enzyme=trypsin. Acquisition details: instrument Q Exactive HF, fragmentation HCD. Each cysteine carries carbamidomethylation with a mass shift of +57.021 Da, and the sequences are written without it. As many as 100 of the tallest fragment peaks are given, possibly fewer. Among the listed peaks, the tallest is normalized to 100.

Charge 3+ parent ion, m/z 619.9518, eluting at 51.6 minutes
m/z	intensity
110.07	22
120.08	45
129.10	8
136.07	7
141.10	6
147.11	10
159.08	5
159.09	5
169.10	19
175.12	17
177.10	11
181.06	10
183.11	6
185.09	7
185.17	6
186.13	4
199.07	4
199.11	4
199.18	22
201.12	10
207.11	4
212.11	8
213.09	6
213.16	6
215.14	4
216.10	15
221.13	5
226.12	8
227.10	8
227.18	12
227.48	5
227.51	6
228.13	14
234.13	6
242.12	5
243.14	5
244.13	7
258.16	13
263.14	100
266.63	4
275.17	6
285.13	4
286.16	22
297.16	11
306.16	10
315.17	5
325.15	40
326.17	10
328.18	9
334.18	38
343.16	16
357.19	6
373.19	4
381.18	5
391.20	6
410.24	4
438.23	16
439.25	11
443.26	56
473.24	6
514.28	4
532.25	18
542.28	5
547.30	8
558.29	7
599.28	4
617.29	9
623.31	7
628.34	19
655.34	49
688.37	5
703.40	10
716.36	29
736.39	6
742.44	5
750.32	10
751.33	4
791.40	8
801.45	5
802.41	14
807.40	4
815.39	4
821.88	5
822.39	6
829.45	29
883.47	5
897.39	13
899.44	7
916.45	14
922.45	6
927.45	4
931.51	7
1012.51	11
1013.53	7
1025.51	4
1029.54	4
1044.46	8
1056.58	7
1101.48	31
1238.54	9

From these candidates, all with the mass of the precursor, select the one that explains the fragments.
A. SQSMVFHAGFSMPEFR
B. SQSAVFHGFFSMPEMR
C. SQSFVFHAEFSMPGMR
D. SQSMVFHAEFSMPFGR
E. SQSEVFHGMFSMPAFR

Answer: B, SQSAVFHGFFSMPEMR.

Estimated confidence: 0.99
Interpreted peaks:
| m/z | ion |
|---|---|
| 120.08 | immonium F |
| 1101.48 | y9 |
| 110.07 | immonium H |
| 532.25 | y4 |
| 175.12 | y1 |
| 216.10 | b2 |
| 897.39 | y7 |
| 750.32 | y6 |
| 306.16 | y2 |
| 1238.54 | y10 |
| 1044.46 | y8 |
| 473.24 | b5 |
| 822.39 | y14++ M+1 |
| 821.88 | y14++ |
| 199.07 | b2-NH3 |
| 266.63 | y4++ |
Apparently also in the isolation window: DKFPEVIINFPDPAQK [z=3] - y1 147.11, y2 275.17, b3 391.20, y4 443.26, y5 558.29, y6 655.34, b6 716.36, b7 829.45, y8 916.45, y9 1029.54